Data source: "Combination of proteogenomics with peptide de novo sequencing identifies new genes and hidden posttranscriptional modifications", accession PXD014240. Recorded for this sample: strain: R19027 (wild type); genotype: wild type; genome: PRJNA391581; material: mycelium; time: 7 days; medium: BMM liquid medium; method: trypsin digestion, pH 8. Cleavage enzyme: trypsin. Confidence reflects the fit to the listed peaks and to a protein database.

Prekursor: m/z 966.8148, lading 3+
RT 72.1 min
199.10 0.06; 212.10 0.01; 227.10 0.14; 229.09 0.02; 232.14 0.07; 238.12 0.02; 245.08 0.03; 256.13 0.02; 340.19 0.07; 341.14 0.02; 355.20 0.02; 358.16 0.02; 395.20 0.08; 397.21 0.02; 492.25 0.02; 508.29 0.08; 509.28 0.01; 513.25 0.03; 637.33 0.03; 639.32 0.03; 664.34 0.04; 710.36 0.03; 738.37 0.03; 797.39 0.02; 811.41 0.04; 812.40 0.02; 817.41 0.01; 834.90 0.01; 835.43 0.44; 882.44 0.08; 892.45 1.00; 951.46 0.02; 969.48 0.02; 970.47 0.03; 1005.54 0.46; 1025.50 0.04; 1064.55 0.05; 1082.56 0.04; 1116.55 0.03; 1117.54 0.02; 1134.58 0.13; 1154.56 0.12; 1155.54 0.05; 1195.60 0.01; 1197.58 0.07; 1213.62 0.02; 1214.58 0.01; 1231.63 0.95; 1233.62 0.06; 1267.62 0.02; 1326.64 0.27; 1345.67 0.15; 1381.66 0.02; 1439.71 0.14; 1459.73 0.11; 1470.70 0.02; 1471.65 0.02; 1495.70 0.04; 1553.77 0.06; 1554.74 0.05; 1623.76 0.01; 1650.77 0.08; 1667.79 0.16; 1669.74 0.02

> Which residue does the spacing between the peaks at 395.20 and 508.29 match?
The separation is 113.09, consistent with leucine or isoleucine (L/I) at residue mass 113.08.

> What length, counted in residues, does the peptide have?
Residues: 27.

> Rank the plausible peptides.
TAPSAVHFASLDEINNPELGPTELYGR [99%]

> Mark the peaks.
y8 892.45, y11 1231.63, y9 1005.54, y7 835.43, b13 1326.64, b16 1667.79, y12 1345.67, int PE 227.10, b14 1439.71, y10 1134.58, y13 1459.73, b9 882.44, y3 395.20, y4 508.29, b16-NH3 1650.77, y2 232.14, int PEL 340.19, b12 1197.58, b15 1553.77, b11-H2O 1064.55, b8 811.41, b11 1082.56, b7 664.34, y10-H2O 1116.55, y5 637.33, int DE 245.08, y6 738.37, int PSAVHF 639.32, int NN 229.09, int APS-H2O 238.12, b10 969.48, int APS 256.13, y11-H2O 1213.62, y10-NH3 1117.54, b10-H2O 951.46, b8-H2O 2+ 397.21, int PSAV 355.20, int LDE 358.16, int NPE 341.14, int NP 212.10, b6-H2O 509.28, y7-H2O 817.41